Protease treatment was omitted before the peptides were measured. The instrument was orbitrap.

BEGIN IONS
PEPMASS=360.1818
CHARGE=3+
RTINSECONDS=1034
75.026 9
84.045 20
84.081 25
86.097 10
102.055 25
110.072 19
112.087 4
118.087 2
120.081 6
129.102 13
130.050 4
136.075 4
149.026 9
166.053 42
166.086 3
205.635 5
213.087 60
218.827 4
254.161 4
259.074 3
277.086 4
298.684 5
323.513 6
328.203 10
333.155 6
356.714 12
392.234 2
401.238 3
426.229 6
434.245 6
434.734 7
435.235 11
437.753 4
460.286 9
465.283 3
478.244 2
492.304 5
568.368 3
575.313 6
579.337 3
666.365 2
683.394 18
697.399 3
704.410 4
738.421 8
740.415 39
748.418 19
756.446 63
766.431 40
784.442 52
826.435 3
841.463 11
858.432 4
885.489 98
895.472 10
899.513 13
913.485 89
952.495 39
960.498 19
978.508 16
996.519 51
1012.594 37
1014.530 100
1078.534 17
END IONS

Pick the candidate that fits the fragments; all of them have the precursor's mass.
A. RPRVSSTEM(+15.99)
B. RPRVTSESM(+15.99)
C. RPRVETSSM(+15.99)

Option A, RPRVSSTEM(+15.99). Totals of matched b and y ions: 7 for A, 5 for B and 4 for C.

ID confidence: high
Interpreted peaks: Imm-E-H2O 84.045; Imm-E 102.055; Imm-R-NH3 112.087; y1+ 166.053; b3++ 205.635; b2+ 254.161; y2-H2O+ 277.086; b5++ 298.684; b4-NH3+ 492.304; b5-NH3+ 579.337; b6-NH3+ 666.365; b6+ 683.394; a7+ 756.446; b7-H2O+ 766.431; b7+ 784.442; y8-CH4SO+ 858.432; a8+ 885.489; b8-H2O+ 895.472; b8+ 913.485; precursor+ 1078.534